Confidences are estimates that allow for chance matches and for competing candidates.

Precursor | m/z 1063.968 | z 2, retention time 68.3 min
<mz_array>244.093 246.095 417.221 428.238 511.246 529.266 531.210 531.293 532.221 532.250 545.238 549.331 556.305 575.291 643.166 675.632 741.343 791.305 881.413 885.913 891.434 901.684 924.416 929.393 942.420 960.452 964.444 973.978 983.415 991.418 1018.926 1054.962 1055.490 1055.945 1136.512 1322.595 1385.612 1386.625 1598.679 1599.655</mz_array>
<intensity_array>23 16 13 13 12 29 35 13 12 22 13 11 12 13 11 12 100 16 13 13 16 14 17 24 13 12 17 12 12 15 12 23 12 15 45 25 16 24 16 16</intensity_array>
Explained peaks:
* 531.293 = y5
* 891.434 = y8 +NVM[Oxidation]
* 1136.512 = y10 +MN
* 1322.595 = y11 +W
* 1598.679 = y13 +M[Oxidation]E
* 529.266 = b5
* 991.418 = b8 +M[Oxidation]EW
* 511.246 = b5-H2O
* 741.343 = b7-CH4SO
* 1385.612 = b12-CH4SO
* 1054.962 = prec-H2O^2
* 1386.625 = b12-CH4SO M+1
Best match: SVNEVM[Oxidation]EWMNNVM[Oxidation]NAQAK
Confidence in the match: 90%
Runners-up: none
Elemental formula: C87H139N25O31S3
Theoretical neutral mass: 2125.9231 Da
Intensity explained: 44%
Protein match: Heat shock protein 105 kDa (HSPH1, Q92598)
Protein's organism: Homo sapiens
Observed mass: 2125.921 Da

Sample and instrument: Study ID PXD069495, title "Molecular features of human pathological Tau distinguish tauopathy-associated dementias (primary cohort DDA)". Material from Homo sapiens was analysed. The sample: material: cerebral cortex; clinical group: chronic traumatic encephalopathy; extract: sarkosyl-insoluble fraction. Digest: trypsin. Instrument = timsTOF Pro.